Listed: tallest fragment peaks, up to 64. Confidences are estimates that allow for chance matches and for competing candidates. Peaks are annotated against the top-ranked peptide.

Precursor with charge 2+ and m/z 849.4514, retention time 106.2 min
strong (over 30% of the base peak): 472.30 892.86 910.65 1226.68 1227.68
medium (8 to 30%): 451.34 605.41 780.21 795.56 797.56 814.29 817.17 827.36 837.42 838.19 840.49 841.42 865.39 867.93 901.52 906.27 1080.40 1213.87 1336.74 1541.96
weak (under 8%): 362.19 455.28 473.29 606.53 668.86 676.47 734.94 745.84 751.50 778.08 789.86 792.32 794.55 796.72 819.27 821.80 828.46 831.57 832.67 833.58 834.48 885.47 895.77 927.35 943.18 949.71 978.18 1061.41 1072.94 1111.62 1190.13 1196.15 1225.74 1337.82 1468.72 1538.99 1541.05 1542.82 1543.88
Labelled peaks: 472.30: y4, 797.56: y7, 1336.74: y12, 668.86: y12++, 362.19: b1, 901.52: b6, 1111.62: b8, 1226.68: b9, 455.28: y4-NH3, 840.49: prec-H2O++, 473.29: y4 13C, 1227.68: b9 13C, 1337.82: y12 13C
Best candidate: [TMTpro]-GPPQGC[Carbamidomethyl]PLDPLSR [90%]
Modifications: a TMTpro tag on the N-terminus and carbamidomethylation on C6; Calculated monoisotopic mass: 1696.8891 Da; Share of listed intensity explained: 37%; Backbone bonds with an ion: 4 of 12; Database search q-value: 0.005; Organism: Homo sapiens; Measured neutral mass: 1696.888 Da; Stretches of unproven order: P2-C6, P7-L8, P10-R13

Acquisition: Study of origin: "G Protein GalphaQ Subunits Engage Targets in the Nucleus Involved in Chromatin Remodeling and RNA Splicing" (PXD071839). Organism: Homo sapiens. Recorded for this sample: strain: HEK293A; material: cells; extract: streptavidin pulldown of biotinylated proteins; multiplexed conditions: Galphaq(Q209L)-TurboID, Galphaq(wild type)-TurboID, TurboID-CaaX control. Digestion of the proteins employed trypsin. Spectra from Orbitrap Fusion, fragmentation method CID. Fragment tolerance: 0.5 m/z.